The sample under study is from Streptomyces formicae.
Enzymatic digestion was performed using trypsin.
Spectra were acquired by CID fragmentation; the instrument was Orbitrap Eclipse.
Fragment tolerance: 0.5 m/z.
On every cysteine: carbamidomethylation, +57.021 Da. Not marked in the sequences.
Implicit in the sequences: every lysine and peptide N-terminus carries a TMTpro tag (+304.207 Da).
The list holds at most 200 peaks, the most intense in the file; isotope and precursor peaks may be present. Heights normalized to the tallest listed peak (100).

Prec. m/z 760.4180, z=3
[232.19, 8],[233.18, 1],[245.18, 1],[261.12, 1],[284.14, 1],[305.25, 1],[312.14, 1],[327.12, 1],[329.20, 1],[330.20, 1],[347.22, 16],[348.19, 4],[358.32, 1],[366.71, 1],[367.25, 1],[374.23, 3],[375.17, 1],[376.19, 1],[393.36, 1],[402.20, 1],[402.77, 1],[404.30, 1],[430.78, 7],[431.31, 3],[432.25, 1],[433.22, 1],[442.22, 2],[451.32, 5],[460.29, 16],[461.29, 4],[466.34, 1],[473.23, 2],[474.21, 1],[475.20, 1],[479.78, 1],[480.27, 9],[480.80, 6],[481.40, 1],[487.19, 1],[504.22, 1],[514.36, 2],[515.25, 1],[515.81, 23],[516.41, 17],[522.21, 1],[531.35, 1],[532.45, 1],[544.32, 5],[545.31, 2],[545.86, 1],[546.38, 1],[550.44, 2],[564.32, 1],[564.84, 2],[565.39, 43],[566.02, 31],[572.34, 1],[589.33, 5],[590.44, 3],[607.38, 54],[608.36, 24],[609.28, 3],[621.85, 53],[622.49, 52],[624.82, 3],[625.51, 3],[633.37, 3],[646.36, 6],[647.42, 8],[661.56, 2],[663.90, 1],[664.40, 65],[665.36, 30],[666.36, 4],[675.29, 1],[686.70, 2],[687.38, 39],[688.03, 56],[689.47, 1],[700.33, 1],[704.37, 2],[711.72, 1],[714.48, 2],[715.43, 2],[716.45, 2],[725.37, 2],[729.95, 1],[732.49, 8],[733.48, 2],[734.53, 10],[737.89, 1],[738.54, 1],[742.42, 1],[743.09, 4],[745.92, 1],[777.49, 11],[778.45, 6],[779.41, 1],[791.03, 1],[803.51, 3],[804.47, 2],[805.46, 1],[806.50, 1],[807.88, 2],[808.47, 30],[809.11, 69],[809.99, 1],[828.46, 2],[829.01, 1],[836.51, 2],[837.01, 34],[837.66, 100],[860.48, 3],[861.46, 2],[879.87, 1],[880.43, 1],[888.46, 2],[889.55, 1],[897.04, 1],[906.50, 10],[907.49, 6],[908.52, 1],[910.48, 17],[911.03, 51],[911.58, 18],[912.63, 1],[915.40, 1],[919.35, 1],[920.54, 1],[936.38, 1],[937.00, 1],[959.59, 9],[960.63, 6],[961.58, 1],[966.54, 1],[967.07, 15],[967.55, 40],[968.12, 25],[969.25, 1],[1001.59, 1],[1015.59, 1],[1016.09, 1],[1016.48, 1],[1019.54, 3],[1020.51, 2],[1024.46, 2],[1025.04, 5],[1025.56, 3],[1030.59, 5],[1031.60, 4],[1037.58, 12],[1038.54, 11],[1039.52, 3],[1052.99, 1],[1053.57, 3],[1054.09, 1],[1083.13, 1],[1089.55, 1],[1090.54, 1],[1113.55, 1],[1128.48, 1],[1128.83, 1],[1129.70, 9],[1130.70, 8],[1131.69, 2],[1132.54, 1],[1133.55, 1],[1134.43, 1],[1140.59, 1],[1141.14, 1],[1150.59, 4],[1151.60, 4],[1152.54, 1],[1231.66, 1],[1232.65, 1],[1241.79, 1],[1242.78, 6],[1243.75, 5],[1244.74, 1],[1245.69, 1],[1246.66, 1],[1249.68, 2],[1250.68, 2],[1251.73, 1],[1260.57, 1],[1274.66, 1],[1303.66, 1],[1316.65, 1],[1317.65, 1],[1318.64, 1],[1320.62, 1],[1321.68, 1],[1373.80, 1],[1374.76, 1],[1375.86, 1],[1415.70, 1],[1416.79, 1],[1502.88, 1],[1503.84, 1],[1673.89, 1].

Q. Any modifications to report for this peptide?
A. No, nothing to report.

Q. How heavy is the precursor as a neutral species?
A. In daltons, 2278.232, from (m/z − 1.00728) × 3.

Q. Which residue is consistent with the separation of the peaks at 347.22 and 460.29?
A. Gap of 113.07 observed, consistent with residue mass 113.08 for leucine or isoleucine (L/I).

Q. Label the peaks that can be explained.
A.
ion	m/z
y2 +GR	232.19
y3 +D	347.22
y4 +L	460.29
y5 +F	607.38
y6 +G	664.40
y7 +L	777.49
y8 +E	906.50
y9 +M	1037.58
y10 +L	1150.59
y11 2+ +V	625.51
b4	633.37
b5 +V	732.49
b6 +A	803.51
b7 +G	860.48
b8 +V	959.59
b8 2+	480.27
b9 +A	1030.59
b9 2+	515.81
b10 +V	1129.70
b10 2+	565.39
b11 +L	1242.78
b11 2+	621.85
b12 2+ +M	687.38
b14 2+ +EL	808.47
b15 2+ +G	837.01
b16 2+ +F	910.48
b17 2+ +L	967.07
y4-H2O	442.22
y5-H2O	589.33
y6-H2O	646.36
y6-NH3	647.42
y9-H2O	1019.54
b13-H2O 2+	743.09
y4 iso1	461.29
y5 iso1	608.36
y6 iso1	665.36
b5 iso1	733.48
y7 iso1	778.45
b6 iso1	804.47
b7 iso1	861.46
y8 iso1	907.49
b8 iso1	960.63
y9-H2O iso1	1020.51
b9 iso1	1031.60
b10 iso1	1130.70
y10 iso1	1151.60
b11 iso1	1243.75

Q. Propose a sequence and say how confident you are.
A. {"AGAEVAGVAVLMELGFLDGR": "high, 99%"}

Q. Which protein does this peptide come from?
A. Adenine phosphoribosyltransferase (apt, A0A291Q492), residues 145 to 164.

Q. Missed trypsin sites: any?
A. The peptide contains none.

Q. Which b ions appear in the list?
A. b4, b5, b6, b7, b8, b9, b10, b11, b12, b14, b15, b16 and b17.